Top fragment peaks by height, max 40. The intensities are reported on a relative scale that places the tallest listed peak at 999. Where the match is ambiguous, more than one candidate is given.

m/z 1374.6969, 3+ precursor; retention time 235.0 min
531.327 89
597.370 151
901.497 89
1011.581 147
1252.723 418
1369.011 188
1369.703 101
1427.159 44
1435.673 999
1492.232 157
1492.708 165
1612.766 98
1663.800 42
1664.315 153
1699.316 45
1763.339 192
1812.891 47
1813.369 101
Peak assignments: 531.33 y4 | 597.37 b5 | 901.50 y8 | 1011.58 b9 | 1252.72 b11 | 1369.01 precursor-NH3³⁺ | 1427.16 y27-NH3²⁺ | 1435.67 y27²⁺ | 1492.23 y28²⁺ | 1612.77 y30²⁺ | 1663.80 y15-NH3 | 1763.34 y33²⁺ | 1812.89 y34²⁺
Hits:
  LQQKVEATLQIPGGEVVANAEHEDMYAAIDALADKLDR, probability 60%
  other, probability 40%
Precursor neutral mass: 4121.069 Da

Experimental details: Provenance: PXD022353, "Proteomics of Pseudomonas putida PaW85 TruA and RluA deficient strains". The sample was obtained from Pseudomonas putida KT2440. The sample: strain: PaW85 (KT2440 isogenic); material: whole cells; genotype: rluA deletion; medium: M9 glucose + casamino acids; time: mid-log phase. Digestion enzyme: trypsin. Instrument | LTQ Orbitrap XL.